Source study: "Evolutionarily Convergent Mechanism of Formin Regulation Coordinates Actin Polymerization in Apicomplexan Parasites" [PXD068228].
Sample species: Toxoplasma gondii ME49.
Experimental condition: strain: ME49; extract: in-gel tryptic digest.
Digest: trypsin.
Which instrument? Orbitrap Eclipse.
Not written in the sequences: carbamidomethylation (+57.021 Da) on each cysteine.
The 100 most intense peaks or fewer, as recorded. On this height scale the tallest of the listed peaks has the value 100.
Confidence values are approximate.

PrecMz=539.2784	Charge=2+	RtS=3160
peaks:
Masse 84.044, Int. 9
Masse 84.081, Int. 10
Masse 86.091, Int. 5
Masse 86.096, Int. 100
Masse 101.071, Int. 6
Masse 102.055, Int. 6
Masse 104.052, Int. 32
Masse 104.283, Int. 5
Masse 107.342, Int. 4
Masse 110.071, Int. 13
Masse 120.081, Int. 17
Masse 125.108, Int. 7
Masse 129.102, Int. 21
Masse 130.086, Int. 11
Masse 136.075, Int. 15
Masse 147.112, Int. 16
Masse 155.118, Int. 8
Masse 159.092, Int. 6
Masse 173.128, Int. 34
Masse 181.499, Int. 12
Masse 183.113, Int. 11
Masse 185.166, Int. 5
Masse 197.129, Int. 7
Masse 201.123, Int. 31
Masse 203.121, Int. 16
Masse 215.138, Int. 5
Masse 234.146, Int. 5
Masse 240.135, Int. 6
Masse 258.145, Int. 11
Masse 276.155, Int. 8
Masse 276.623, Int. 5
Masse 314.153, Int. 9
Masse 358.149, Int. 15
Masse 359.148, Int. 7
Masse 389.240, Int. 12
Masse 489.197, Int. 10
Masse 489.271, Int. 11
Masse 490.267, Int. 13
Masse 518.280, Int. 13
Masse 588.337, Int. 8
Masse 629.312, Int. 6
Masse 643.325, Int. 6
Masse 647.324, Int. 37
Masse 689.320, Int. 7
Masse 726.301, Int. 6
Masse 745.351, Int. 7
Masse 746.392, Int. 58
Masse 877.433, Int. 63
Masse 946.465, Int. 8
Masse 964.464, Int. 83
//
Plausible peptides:
- LSMVEEIEK: secure, 99%
Mods: none
Elemental formula: C46H80N10O17S
Calculated mass: 1076.5424 Da
Mass error: -0.1 ppm
Backbone bonds with an ion: 8 of 8
Precursor neutral mass: 1076.542 Da
Residues whose order the peaks leave open: none
Ions assigned:
* 84.044 = immonium E-H2O
* 84.081 = immonium K-NH3
* 86.096 = immonium L/I
* 102.055 = immonium E
* 104.052 = immonium M
* 129.102 = y1-H2O
* 130.086 = y1-NH3
* 147.112 = y1
* 173.128 = a2
* 183.113 = b2-H2O
* 201.123 = b2
* 258.145 = y2-H2O
* 276.155 = y2
* 314.153 = b3-H2O
* 389.240 = y3
* 489.197 = internal-MVEE
* 518.280 = y4
* 629.312 = y5-H2O
* 647.324 = y5
* 689.320 = b6
* 746.392 = y6
* 877.433 = y7
* 964.464 = y8